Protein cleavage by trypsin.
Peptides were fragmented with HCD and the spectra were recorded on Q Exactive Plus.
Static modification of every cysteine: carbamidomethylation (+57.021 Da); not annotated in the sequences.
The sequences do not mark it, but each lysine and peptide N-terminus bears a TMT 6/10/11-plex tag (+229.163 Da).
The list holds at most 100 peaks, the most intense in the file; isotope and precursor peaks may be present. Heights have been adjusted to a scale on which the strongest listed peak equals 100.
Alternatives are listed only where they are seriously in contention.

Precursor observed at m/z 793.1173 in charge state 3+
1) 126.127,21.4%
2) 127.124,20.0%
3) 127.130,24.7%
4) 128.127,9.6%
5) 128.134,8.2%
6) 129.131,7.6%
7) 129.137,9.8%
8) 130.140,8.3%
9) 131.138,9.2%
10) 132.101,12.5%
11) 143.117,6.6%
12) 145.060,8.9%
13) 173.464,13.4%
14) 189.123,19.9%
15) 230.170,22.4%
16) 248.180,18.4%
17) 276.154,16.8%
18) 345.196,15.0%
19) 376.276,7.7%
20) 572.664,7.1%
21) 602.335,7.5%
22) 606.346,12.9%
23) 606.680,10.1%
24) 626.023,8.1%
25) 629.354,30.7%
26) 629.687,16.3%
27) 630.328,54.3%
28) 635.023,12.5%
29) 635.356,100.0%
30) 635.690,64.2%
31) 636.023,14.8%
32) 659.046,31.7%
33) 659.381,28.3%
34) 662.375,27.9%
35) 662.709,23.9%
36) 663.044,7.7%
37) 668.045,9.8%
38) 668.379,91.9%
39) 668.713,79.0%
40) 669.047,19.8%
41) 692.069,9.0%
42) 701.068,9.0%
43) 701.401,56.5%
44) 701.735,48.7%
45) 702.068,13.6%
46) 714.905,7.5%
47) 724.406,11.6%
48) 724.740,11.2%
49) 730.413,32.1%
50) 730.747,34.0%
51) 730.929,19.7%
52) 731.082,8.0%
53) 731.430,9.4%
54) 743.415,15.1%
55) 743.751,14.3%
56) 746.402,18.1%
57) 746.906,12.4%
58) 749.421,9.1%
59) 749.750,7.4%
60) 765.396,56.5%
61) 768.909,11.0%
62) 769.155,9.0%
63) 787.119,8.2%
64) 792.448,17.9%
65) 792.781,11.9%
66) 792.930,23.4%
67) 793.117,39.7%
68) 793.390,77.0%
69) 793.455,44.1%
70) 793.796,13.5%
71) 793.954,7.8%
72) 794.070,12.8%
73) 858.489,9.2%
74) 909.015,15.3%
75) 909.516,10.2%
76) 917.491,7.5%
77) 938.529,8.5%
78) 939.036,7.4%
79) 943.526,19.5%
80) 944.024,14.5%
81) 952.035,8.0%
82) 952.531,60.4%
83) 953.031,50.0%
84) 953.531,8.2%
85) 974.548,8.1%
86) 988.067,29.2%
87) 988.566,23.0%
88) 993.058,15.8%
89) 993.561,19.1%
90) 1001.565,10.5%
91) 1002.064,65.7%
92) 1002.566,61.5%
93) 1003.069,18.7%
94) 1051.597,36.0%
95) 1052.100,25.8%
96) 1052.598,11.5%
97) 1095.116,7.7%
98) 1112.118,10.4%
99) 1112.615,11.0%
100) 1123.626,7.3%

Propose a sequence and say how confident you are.
EKEEEKPSATSVVSGL (firm, 99%)

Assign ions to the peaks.
b12²⁺ at 1002.064 | b12²⁺ iso1 at 1002.566 | b11²⁺ at 952.531 | b11²⁺ iso1 at 953.031 | parent³⁺ iso1 at 793.455 | parent³⁺ at 793.117 | b13²⁺ at 1051.597 | y7 at 662.375 | b13²⁺ iso1 at 1052.100 | reporter ion at 127.130 | intact tag at 230.170 | reporter ion at 126.127 | reporter ion at 127.124 | y2 at 189.123 | b6²⁺ at 730.929 | b11-H2O²⁺ at 943.526 | b12-H2O²⁺ iso1 at 993.561 | b12²⁺ iso2 at 1003.069 | y3 at 276.154 | b12-H2O²⁺ at 993.058 | b10²⁺ at 909.015 | b11-H2O²⁺ iso1 at 944.024 | parent³⁺ iso2 at 793.796 | y1 at 132.101 | b13²⁺ iso2 at 1052.598 | y15-NH3²⁺ at 1001.565 | b10²⁺ iso1 at 909.516 | reporter ion at 129.137 | reporter ion at 128.127 | b6²⁺ iso1 at 731.430 | reporter ion at 131.138 | b9²⁺ at 858.489 | reporter ion at 130.140 | b11²⁺ iso2 at 953.531 | reporter ion at 128.134 | parent-H2O³⁺ at 787.119 | b4 at 974.548 | b14²⁺ at 1095.116 | reporter ion at 129.131 | y10 at 917.491 | b15²⁺ at 1123.626

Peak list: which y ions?
y1, y2, y3, y7 and y10.